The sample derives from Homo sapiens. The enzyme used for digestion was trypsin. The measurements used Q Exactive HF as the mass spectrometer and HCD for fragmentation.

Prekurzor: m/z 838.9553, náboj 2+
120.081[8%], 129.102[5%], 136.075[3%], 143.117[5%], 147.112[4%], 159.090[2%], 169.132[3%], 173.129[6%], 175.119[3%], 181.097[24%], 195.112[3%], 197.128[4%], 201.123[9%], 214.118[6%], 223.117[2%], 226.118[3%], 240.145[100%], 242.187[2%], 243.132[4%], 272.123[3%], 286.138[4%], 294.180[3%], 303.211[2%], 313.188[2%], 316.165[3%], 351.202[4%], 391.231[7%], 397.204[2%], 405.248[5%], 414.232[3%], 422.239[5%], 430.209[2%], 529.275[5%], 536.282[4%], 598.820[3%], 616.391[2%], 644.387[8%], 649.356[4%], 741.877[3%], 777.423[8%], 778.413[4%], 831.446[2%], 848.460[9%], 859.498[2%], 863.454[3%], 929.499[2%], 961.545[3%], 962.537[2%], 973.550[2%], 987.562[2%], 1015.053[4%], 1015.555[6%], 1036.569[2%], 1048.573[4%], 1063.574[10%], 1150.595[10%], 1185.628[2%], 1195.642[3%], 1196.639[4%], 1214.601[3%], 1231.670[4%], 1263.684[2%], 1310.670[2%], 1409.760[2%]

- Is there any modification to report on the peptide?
  Yes. To be listed: carbamidomethylation on C9.

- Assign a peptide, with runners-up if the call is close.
  TVVNISSLC[Carbamidomethyl]ALQPFK
Conf.: firm, 99%
Runners-up: none found

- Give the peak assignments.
  120.081: imm(F)
129.102: y1-H2O
147.112: y1
173.129: a2
201.123: b2
294.180: y2
391.231: y3
397.204: b4-NH3
414.232: b4
863.454: y7
1063.574: y9
1150.595: y10
1263.684: y11